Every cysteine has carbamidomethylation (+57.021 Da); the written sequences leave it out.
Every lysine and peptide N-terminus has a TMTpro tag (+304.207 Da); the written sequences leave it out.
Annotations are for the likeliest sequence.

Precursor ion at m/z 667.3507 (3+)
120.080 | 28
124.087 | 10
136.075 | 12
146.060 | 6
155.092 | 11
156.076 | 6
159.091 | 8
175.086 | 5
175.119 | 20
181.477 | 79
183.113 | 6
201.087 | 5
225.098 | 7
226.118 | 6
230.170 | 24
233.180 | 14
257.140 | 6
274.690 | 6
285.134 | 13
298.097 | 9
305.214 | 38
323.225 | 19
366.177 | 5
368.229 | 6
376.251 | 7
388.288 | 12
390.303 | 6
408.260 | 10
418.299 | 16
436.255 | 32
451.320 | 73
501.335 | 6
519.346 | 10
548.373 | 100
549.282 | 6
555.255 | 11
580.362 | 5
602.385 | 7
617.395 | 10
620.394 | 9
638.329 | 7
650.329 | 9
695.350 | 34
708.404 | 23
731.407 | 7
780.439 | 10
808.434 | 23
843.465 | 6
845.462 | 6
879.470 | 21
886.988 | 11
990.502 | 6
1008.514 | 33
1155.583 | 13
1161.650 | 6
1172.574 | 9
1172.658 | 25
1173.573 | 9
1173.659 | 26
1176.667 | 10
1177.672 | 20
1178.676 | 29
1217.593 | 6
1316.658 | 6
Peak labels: 120.080 is imm. F; 159.091 is imm. W; 274.690 is y2²⁺; 305.214 is whole tag; 451.320 is y1; 548.373 is y2; 638.329 is b2; 695.350 is b3; 708.404 is y3; 780.439 is a4; 808.434 is b4; 845.462 is y4; 879.470 is b5; 990.502 is b6-H2O; 1008.514 is b6; 1155.583 is b7
Suggested sequence: M[Oxidation]WGLAEFHCPK (likely) or MW[Oxidation]GLAEFHCPK (unlikely)
The doubt is over which residue is modified.

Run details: The study covers Homo sapiens and Mus musculus. The sample: run type: fraction series; material: hippocampus; tmt channels: wild type and Crbn knockout mice (4 each); fraction: 7. Proteolytic enzyme: trypsin. MS instrument: Orbitrap Eclipse | fragmentation: HCD.